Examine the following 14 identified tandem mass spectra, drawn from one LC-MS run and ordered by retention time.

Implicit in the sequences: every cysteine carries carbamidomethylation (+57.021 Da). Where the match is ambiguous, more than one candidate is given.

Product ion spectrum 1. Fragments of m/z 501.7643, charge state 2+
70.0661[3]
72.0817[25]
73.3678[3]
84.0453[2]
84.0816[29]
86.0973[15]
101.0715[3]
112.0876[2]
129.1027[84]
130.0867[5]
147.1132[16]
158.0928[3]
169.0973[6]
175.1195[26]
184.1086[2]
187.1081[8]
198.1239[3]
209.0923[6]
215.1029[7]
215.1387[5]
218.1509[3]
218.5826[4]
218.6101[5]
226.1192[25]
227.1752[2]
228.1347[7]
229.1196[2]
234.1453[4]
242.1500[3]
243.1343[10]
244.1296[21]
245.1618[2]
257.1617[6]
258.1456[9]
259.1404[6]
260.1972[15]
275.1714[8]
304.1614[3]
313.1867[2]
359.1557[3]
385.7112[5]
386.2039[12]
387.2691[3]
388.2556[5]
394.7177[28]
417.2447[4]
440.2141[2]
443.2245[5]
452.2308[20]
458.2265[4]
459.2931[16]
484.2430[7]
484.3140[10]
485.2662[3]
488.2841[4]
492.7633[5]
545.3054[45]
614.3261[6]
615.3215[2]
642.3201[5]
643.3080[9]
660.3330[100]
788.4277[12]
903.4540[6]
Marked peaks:
175.12 → y_1+ +R
304.16 → y_2+ +E
417.24 → y_3+ +L
488.28 → y_4+ +A
545.31 → y_5+ +G
660.33 → y_6+ +D
788.43 → y_7+ +K
394.72 → y_7++
903.45 → y_8+ +D
452.23 → y_8++
215.10 → b_2+ +VD
458.23 → b_4+ +KD
158.09 → y_1-NH3+
642.32 → y_6-H2O+
643.31 → y_6-NH3+
385.71 → y_7-H2O++
386.20 → y_7-NH3++
443.22 → y_8-H2O++
440.21 → b_4-H2O+
187.11 → a_2+
492.76 → precursor-H2O++
215.14 → internal-LE-CO
242.15 → internal-GAL
243.13 → internal-LE
244.13 → internal-DK
359.16 → internal-DKD
72.08 → immonium V
84.05 → immonium E-H2O
84.08 → immonium K-NH3
86.10 → immonium L/I
112.09 → immonium R-NH3
Proposed sequence: VDKDGALER
Reliability: high
Elemental formula: C41H71N13O16
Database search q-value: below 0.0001
Residues whose order the peaks leave open: none

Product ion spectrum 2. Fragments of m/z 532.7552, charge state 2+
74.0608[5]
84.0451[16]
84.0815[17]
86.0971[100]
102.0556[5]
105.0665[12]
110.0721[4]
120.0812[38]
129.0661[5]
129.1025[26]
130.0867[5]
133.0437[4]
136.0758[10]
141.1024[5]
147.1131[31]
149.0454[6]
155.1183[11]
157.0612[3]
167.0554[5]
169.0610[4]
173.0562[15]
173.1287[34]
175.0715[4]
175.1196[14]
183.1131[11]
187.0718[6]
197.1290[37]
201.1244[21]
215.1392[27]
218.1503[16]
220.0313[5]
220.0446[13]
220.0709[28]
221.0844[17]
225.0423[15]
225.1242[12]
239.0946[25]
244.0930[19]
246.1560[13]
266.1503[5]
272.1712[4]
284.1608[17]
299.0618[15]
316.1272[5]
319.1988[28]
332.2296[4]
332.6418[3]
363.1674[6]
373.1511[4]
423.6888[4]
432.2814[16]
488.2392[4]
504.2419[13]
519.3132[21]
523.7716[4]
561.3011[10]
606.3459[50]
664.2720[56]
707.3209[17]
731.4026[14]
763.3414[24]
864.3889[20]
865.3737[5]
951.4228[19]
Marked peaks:
175.12 → y_1+ +R
246.16 → y_2+ +A
504.24 → y_4+ +EE
664.27 → y_5+ +C
332.64 → y_5++
763.34 → y_6+ +V
864.39 → y_7+ +T
951.42 → y_8+ +S
201.12 → b_2+ +LS
423.69 → y_7-H2O++
183.11 → b_2-H2O+
284.16 → b_3-H2O+
173.13 → a_2+
74.06 → immonium T
84.05 → immonium E-H2O
86.10 → immonium L/I
102.06 → immonium E
133.04 → immonium C(cam)
Proposed sequence: LSTVCEEAR
Reliability: high
Elemental formula: C42H73N13O17S
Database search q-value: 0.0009
Residues whose order the peaks leave open: none

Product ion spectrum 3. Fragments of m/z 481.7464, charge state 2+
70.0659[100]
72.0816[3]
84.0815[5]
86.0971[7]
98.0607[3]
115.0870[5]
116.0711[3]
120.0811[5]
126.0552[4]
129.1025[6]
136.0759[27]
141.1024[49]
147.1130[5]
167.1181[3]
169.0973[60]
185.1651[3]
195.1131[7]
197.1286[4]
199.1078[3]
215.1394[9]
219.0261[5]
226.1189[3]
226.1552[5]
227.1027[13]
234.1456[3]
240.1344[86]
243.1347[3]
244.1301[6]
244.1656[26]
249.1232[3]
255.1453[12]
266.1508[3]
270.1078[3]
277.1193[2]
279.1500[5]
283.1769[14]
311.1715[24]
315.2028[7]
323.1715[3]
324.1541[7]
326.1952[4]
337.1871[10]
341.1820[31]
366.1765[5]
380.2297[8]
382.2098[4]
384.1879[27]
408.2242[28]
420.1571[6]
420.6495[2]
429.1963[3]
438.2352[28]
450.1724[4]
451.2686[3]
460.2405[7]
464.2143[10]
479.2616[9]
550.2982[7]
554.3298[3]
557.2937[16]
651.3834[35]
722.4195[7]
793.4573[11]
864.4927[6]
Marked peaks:
147.11 → y_1+ +K
234.15 → y_2+ +S
460.24 → y_4+ +PE
557.29 → y_5+ +P
279.15 → y_5++
243.13 → b_2+ +EL
129.10 → y_1-H2O+
215.14 → a_2+
324.15 → internal-PPE
70.07 → immonium P
84.08 → immonium K-NH3
86.10 → immonium L/I
136.08 → immonium Y
Proposed sequence: ELYPPESK
Reliability: fairly high
Elemental formula: C44H67N9O15
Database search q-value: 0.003
Residues whose order the peaks leave open: E1-L2, P5-E6

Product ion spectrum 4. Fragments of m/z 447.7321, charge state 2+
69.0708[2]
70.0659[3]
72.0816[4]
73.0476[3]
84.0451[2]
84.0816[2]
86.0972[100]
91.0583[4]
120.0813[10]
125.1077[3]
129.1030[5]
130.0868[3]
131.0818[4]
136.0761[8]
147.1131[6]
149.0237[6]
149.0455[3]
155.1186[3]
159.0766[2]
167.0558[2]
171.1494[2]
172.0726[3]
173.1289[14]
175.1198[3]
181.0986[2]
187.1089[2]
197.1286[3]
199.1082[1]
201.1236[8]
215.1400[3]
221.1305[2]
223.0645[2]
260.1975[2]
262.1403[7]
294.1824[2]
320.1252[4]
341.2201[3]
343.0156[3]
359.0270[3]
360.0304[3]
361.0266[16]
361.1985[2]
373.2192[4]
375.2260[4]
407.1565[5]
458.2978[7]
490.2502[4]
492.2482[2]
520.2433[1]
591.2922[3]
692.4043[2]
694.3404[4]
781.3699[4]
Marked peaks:
147.11 → y_1+ +K
262.14 → y_2+ +D
375.23 → y_3+ +I
490.25 → y_4+ +D
694.34 → y_6+ +GF
781.37 → y_7+ +S
201.12 → b_2+ +LS
520.24 → b_5+ +GFD
129.10 → y_1-H2O+
130.09 → y_1-NH3+
173.13 → a_2+
492.25 → a_5+
320.13 → internal-GFD
407.16 → internal-SGFD
84.08 → immonium K-NH3
86.10 → immonium L/I
120.08 → immonium F
Proposed sequence: LSGFDIDK
Reliability: high
Elemental formula: C40H63N9O14
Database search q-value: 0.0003
Residues whose order the peaks leave open: G3-F4

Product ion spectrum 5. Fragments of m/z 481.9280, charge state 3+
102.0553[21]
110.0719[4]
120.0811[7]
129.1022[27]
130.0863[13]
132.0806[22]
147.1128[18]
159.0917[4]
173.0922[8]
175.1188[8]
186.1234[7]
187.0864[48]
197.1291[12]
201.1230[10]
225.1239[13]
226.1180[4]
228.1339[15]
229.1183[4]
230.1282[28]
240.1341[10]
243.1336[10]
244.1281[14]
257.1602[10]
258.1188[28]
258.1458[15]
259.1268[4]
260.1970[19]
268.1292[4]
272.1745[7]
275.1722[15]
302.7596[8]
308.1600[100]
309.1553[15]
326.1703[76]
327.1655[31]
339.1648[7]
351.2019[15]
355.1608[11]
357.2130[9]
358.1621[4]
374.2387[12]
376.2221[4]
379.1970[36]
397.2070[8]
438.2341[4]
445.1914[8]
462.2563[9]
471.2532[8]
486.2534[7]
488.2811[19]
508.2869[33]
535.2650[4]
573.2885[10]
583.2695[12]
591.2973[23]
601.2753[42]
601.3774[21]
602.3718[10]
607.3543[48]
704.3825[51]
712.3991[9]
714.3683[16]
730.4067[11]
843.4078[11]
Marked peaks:
147.11 → y_1+ +K
275.17 → y_2+ +Q
374.24 → y_3+ +V
488.28 → y_4+ +N
730.41 → y_6+ +EL
244.13 → b_2+ +KD
357.21 → b_3+ +I
486.25 → b_4+ +E
601.28 → b_5+ +D
714.37 → b_6+ +L
843.41 → b_7+ +E
129.10 → y_1-H2O+
130.09 → y_1-NH3+
257.16 → y_2-H2O+
258.15 → y_2-NH3+
471.25 → y_4-NH3+
712.40 → y_6-H2O+
226.12 → b_2-H2O+
583.27 → b_5-H2O+
573.29 → a_5+
358.16 → internal-DIE
102.06 → immonium E
Proposed sequence: KDIEDLELNVQK
Reliability: high
Elemental formula: C62H106N16O23
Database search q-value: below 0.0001
Residues whose order the peaks leave open: K1-D2

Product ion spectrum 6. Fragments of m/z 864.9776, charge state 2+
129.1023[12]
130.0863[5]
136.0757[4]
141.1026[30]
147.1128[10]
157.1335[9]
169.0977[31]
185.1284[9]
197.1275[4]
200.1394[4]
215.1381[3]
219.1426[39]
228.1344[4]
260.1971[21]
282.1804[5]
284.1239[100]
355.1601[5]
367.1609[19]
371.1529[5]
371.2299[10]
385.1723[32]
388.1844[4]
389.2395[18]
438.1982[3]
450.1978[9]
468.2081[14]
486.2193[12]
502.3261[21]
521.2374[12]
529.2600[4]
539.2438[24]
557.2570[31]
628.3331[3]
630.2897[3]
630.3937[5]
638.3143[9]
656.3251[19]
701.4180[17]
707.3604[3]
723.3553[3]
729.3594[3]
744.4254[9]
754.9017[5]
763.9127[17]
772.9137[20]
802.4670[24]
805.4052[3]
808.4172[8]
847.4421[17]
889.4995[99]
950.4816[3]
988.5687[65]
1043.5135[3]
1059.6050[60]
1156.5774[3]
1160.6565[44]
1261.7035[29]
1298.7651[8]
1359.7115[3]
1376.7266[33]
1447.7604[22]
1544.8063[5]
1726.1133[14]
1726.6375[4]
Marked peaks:
147.11 → y_1+ +K
260.20 → y_2+ +L
389.24 → y_3+ +E
502.33 → y_4+ +I
701.42 → y_6+ +AQ
802.47 → y_7+ +T
889.50 → y_8+ +S
988.57 → y_9+ +V
1059.61 → y_10+ +A
1160.66 → y_11+ +T
1261.70 → y_12+ +T
1376.73 → y_13+ +D
1447.76 → y_14+ +A
1544.81 → y_15+ +P
772.91 → y_15++
185.13 → b_2+ +LA
282.18 → b_3+ +P
129.10 → y_1-H2O+
130.09 → y_1-NH3+
371.23 → y_3-H2O+
1359.71 → y_13-NH3+
763.91 → y_15-H2O++
157.13 → a_2+
141.10 → internal-AP-CO
169.10 → internal-AP
284.12 → internal-PAD
355.16 → internal-APAD
385.17 → internal-PADT
388.18 → internal-STAQ
486.22 → internal-PADTT
557.26 → internal-PADTTA
Proposed sequence: LAPADTTAVSTAQIELK
Reliability: high
Elemental formula: C75H129N19O27
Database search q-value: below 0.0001
Residues whose order the peaks leave open: L1-A2, A12-Q13

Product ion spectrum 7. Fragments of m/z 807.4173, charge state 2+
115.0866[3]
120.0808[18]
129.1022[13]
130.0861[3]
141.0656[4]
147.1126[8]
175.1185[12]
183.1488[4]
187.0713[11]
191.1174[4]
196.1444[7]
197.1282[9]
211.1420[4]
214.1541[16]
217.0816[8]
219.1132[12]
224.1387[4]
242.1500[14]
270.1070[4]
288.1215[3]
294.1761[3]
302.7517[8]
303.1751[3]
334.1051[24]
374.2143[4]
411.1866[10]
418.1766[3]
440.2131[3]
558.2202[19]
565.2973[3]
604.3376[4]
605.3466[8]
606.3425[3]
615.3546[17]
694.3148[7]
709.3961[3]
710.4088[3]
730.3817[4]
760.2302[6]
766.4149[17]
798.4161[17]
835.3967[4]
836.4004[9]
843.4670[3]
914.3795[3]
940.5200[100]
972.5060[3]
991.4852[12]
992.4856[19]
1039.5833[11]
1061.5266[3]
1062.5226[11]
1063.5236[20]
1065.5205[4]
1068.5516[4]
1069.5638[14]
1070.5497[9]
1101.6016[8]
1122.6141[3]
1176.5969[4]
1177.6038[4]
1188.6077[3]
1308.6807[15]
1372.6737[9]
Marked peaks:
175.12 → y_1+ +R
303.18 → y_2+ +Q
374.21 → y_3+ +A
615.35 → y_5+ +QL
730.38 → y_6+ +D
843.47 → y_7+ +L
940.52 → y_8+ +P
1039.58 → y_9+ +V
1372.67 → y_12+ +GEM[Oxidation]
242.15 → b_2+ +QL
1308.68 → y_12-CH4SO+
224.14 → b_2-H2O+
411.19 → b_4-NH3+
558.22 → b_5-NH3+
214.15 → a_2+
798.42 → precursor-H2O++
334.11 → internal-GEM[Oxidation]
Proposed sequence: QLGEM[Oxidation]VPLDQLAQR
Reliability: high
Elemental formula: C68H116N20O23S
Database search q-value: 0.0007
Residues whose order the peaks leave open: Q1-L2, G3-M5, Q10-L11

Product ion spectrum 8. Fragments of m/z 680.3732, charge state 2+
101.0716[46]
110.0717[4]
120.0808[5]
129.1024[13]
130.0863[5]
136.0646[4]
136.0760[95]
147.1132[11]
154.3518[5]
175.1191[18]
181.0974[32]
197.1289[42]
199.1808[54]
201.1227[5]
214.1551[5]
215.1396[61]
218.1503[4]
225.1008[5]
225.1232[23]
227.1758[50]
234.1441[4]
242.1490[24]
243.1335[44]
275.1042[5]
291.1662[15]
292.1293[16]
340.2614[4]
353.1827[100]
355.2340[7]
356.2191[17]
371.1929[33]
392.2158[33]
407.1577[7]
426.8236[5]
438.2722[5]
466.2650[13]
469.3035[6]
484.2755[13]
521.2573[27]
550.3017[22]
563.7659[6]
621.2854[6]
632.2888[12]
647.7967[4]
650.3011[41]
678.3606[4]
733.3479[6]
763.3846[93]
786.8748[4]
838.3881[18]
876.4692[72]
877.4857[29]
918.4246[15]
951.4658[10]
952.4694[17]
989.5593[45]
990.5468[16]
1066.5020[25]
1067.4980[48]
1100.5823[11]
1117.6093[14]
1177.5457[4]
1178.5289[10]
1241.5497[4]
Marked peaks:
147.11 → y_1+ +K
234.14 → y_2+ +S
291.17 → y_3+ +G
392.22 → y_4+ +T
521.26 → y_5+ +E
650.30 → y_6+ +E
763.38 → y_7+ +L
876.47 → y_8+ +L
989.56 → y_9+ +L
1117.61 → y_10+ +Q
243.13 → b_2+ +EL
371.19 → b_3+ +Q
484.28 → b_4+ +L
129.10 → y_1-H2O+
130.09 → y_1-NH3+
632.29 → y_6-H2O+
1100.58 → y_10-NH3+
550.30 → y_10-H2O++
225.12 → b_2-H2O+
353.18 → b_3-H2O+
466.27 → b_4-H2O+
215.14 → a_2+
199.18 → internal-LL-CO
214.16 → internal-LQ-CO
227.18 → internal-LL
242.15 → internal-LQ
340.26 → internal-LLL
355.23 → internal-LQL
356.22 → internal-LLE
469.30 → internal-LLLE
101.07 → immonium Q
Proposed sequence: ELQLLLEETGSK
Reliability: high
Elemental formula: C59H102N14O22
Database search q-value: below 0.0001
Residues whose order the peaks leave open: E1-L2
Apparently also in the isolation window: YQDLCNFLER/2 at m/z 679.31, with y_1+ 175.12, b_2+ 292.13, b_3+ 407.16, y_5+ 678.36, y_6+ 838.39, y_8+ 1066.50

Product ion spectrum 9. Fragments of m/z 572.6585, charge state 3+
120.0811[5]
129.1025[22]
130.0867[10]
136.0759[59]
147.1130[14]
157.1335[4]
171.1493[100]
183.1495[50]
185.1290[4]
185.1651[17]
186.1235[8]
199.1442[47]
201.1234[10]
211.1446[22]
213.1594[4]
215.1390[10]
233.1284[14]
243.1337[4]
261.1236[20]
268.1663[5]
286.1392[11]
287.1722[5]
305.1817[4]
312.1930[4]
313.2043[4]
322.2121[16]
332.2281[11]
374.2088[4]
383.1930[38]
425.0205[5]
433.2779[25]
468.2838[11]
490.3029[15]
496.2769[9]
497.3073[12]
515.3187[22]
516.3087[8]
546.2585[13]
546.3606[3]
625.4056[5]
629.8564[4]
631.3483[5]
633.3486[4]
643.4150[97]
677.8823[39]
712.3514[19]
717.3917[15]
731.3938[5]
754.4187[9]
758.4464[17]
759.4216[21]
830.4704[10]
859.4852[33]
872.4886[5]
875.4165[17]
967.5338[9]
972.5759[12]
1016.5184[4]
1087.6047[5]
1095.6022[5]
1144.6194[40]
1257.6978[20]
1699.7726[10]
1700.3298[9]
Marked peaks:
147.11 → y_1+ +K
332.23 → y_3+ +GK
433.28 → y_4+ +T
546.36 → y_5+ +L
643.42 → y_6+ +P
322.21 → y_6++
758.45 → y_7+ +D
859.49 → y_8+ +T
972.58 → y_9+ +I
1087.60 → y_10+ +D
1144.62 → y_11+ +G
1257.70 → y_12+ +L
677.88 → y_13++ +P
759.42 → y_14++ +Y
199.14 → b_2+ +VV
129.10 → y_1-H2O+
130.09 → y_1-NH3+
625.41 → y_6-H2O+
313.20 → y_6-H2O++
171.15 → a_2+
183.15 → internal-PL-CO
186.12 → internal-GK
211.14 → internal-PL
215.14 → internal-IT
233.13 → internal-YP-CO
261.12 → internal-YP
268.17 → internal-PLG
286.14 → internal-LGD
287.17 → internal-TGK
312.19 → internal-PLT
374.21 → internal-YPL
383.19 → internal-PLGD
496.28 → internal-PLGDI
497.31 → internal-PLTGK
136.08 → immonium Y
Proposed sequence: VVYPLGDITDPLTGKK
Reliability: high
Elemental formula: C79H130N18O24
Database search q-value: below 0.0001
Residues whose order the peaks leave open: G14-K15

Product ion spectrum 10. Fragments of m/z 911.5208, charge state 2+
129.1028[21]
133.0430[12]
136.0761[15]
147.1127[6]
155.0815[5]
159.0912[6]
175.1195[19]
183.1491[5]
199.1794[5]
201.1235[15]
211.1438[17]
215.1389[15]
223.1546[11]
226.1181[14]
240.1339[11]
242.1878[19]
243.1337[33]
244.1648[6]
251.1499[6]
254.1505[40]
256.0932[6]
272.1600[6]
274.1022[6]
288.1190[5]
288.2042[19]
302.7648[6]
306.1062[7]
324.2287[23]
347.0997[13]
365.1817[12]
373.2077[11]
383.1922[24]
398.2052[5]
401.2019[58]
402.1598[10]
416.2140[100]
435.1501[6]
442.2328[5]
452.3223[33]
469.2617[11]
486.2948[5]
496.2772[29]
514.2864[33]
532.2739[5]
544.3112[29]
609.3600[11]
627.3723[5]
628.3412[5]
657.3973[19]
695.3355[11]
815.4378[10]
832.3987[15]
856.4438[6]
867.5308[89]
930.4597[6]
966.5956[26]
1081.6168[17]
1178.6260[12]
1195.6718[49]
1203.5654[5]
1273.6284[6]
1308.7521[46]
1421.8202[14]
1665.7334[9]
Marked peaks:
147.11 → y_1+ +K
416.21 → y_4+ +PGD
544.31 → y_5+ +K
657.40 → y_6+ +L
867.53 → y_8+ +PI
966.60 → y_9+ +V
1081.62 → y_10+ +D
1195.67 → y_11+ +N
1308.75 → y_12+ +I
1421.82 → y_13+ +I
272.16 → b_3+ +GTI
401.20 → b_4+ +E
514.29 → b_5+ +I
627.37 → b_6+ +I
856.44 → b_8+ +ND
129.10 → y_1-H2O+
398.21 → y_4-H2O+
1178.63 → y_11-NH3+
254.15 → b_3-H2O+
383.19 → b_4-H2O+
496.28 → b_5-H2O+
609.36 → b_6-H2O+
244.16 → a_3+
373.21 → a_4+
486.29 → a_5+
155.08 → internal-PG
183.15 → internal-PI-CO
211.14 → internal-PI
215.14 → internal-TI
242.19 → internal-LK
243.13 → internal-IE
324.23 → internal-PIL
442.23 → internal-INDV
452.32 → internal-PILK
Proposed sequence: GTIEIINDVPILKPGDK
Reliability: high
Elemental formula: C82H140N20O26
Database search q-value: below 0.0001
Residues whose order the peaks leave open: G1-I3, P10-I11, P14-D16
Apparently also in the isolation window: SGEQIVTVTQNEAGLEQIHYLEDR/3 at m/z 910.45, with y_1+ 175.12, b_3+ 274.10, b_4+ 402.16, y_4+ 532.27, y_5+ 695.34, y_6+ 832.40

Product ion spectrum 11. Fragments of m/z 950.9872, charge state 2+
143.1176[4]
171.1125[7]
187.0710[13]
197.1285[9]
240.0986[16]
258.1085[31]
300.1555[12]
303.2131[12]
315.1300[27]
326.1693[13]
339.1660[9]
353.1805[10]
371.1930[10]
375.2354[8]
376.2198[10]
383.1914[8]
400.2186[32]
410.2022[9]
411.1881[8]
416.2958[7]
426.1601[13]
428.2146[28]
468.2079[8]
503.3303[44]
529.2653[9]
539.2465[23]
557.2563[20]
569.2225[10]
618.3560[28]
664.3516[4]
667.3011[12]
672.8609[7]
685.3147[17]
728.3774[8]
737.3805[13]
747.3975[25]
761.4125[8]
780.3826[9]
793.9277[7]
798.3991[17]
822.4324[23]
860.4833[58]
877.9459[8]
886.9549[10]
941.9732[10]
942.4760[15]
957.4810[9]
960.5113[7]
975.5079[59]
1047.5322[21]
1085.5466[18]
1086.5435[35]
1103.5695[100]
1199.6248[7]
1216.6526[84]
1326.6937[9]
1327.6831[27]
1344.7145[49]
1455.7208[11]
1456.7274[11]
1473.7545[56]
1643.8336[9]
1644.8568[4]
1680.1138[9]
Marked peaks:
303.21 → y_2+ +RK
416.30 → y_3+ +L
503.33 → y_4+ +S
618.36 → y_5+ +D
747.40 → y_6+ +E
860.48 → y_7+ +L
975.51 → y_8+ +D
1103.57 → y_9+ +Q
1216.65 → y_10+ +I
1344.71 → y_11+ +Q
672.86 → y_11++
1473.75 → y_12+ +E
737.38 → y_12++
793.93 → y_13++ +L
822.43 → y_14++ +G
886.95 → y_15++ +E
258.11 → b_3+ +GAE
315.13 → b_4+ +G
428.21 → b_5+ +L
557.26 → b_6+ +E
685.31 → b_7+ +Q
798.40 → b_8+ +I
1086.54 → y_9-NH3+
1199.62 → y_10-NH3+
1326.69 → y_11-H2O+
1327.68 → y_11-NH3+
664.35 → y_11-NH3++
1456.73 → y_12-NH3+
728.38 → y_12-H2O++
240.10 → b_3-H2O+
410.20 → b_5-H2O+
539.25 → b_6-H2O+
667.30 → b_7-H2O+
780.38 → b_8-H2O+
400.22 → a_5+
529.27 → a_6+
941.97 → precursor-H2O++
942.48 → precursor-NH3++
143.12 → internal-GL-CO
171.11 → internal-GL
187.07 → internal-EG
300.16 → internal-EGL
353.18 → internal-LEQ-H2O
371.19 → internal-LEQ
Proposed sequence: GAEGLEQIQDLEDSLRK
Reliability: high
Elemental formula: C79H133N23O31
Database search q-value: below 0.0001
Residues whose order the peaks leave open: G1-A2, R16-K17

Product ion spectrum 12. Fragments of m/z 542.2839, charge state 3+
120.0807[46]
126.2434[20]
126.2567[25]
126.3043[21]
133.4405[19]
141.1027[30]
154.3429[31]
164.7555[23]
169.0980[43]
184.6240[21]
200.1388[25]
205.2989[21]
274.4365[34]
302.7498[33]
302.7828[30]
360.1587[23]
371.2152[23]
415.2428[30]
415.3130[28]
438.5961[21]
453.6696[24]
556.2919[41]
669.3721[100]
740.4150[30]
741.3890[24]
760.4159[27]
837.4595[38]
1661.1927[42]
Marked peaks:
556.29 → y_4+
669.37 → y_5+ +L
740.42 → y_6+ +A
837.46 → y_7+ +P
120.08 → immonium F
Proposed sequence: EYDLPGLPALAFYR
Reliability: fairly high
Elemental formula: C78H113N17O21
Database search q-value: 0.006
Residues whose order the peaks leave open: E1-L7, A11-R14

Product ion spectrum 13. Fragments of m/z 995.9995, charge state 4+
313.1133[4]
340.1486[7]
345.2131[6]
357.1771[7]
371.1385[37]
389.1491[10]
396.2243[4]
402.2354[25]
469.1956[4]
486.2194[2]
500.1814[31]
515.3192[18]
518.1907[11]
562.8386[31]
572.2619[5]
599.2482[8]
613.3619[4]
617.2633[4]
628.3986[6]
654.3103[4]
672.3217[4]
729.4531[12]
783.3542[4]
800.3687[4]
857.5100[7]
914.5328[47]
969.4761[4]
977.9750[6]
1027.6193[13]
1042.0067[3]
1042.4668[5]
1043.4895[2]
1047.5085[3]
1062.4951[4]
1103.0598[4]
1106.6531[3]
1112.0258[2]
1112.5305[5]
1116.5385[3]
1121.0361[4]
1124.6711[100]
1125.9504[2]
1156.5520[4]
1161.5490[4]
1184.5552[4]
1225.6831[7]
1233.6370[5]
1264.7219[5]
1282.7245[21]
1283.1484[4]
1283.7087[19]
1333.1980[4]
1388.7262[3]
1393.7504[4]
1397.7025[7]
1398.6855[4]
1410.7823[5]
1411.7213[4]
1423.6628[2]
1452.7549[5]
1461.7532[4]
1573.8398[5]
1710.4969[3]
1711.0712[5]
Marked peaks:
345.21 → y_3+ +PTK
402.24 → y_4+ +G
515.32 → y_5+ +L
628.40 → y_6+ +I
729.45 → y_7+ +T
857.51 → y_8+ +Q
914.53 → y_9+ +G
1027.62 → y_10+ +L
1124.67 → y_11+ +P
562.84 → y_11++
613.36 → y_12++ +T
1282.72 → y_13+ +G
1410.78 → y_14+ +Q
1573.84 → y_15+ +Y
1233.64 → y_23++
389.15 → b_3+ +EMQ
518.19 → b_4+ +E
617.26 → b_5+ +V
1106.65 → y_11-H2O+
1264.72 → y_13-H2O+
1393.75 → y_14-NH3+
1388.73 → y_26-NH3++
1452.75 → y_27-NH3++
371.14 → b_3-H2O+
500.18 → b_4-H2O+
599.25 → b_5-H2O+
1042.47 → b_9-H2O+
357.18 → internal-QEV
396.22 → internal-PLGQ
486.22 → internal-QEVE
Proposed sequence: EMQEVESNLQEVVFDHLHATAYQGTPLGQTILGPTK
Reliability: fairly high
Elemental formula: C175H274N46O58S
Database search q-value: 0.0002
Residues whose order the peaks leave open: E1-Q3, E6-V13, F14-A21, P34-K36

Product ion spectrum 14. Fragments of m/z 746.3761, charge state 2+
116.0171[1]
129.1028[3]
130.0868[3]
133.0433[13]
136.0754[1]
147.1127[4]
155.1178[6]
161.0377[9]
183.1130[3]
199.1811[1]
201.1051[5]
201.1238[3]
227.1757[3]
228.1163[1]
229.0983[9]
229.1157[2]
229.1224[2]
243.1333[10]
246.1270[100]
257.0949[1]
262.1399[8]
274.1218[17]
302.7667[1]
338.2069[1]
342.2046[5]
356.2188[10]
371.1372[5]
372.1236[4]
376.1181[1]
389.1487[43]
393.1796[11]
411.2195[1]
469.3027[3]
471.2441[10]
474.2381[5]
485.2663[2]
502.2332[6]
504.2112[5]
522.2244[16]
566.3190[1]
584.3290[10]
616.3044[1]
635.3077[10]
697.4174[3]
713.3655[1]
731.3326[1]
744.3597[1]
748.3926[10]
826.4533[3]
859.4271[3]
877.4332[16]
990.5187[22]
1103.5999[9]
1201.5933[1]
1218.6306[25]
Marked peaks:
147.11 → y_1+ +K
262.14 → y_2+ +D
393.18 → y_3+ +M
522.22 → y_4+ +E
635.31 → y_5+ +I
748.39 → y_6+ +L
877.43 → y_7+ +E
990.52 → y_8+ +L
1103.60 → y_9+ +I
1218.63 → y_10+ +D
274.12 → b_2+ +CI
389.15 → b_3+ +D
502.23 → b_4+ +I
744.36 → b_6+ +LE
129.10 → y_1-H2O+
130.09 → y_1-NH3+
504.21 → y_4-H2O+
859.43 → y_7-H2O+
1201.59 → y_10-NH3+
371.14 → b_3-H2O+
133.04 → a_1+
246.13 → a_2+
474.24 → a_4+
199.18 → internal-IL-CO
227.18 → internal-IL
243.13 → internal-LE
338.21 → internal-ILE-H2O
342.20 → internal-IDI
356.22 → internal-ILE
376.12 → internal-EMD
469.30 → internal-ILEL
471.24 → internal-DILE
Proposed sequence: CIDILELIEMDK
Reliability: high
Elemental formula: C64H110N14O22S2
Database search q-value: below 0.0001
Residues whose order the peaks leave open: C1-I2

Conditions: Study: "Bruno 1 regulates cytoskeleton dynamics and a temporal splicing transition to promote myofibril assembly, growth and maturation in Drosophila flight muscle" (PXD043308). The sample comes from Drosophila melanogaster. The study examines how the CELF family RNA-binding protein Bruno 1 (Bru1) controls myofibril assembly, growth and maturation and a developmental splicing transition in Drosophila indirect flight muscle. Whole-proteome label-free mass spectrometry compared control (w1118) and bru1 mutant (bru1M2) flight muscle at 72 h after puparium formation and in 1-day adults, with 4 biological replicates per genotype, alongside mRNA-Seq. Experimental condition: material: flight muscle. The protease used was trypsin. For these measurements the instrument was Q Exactive HF and fragmentation was done by HCD.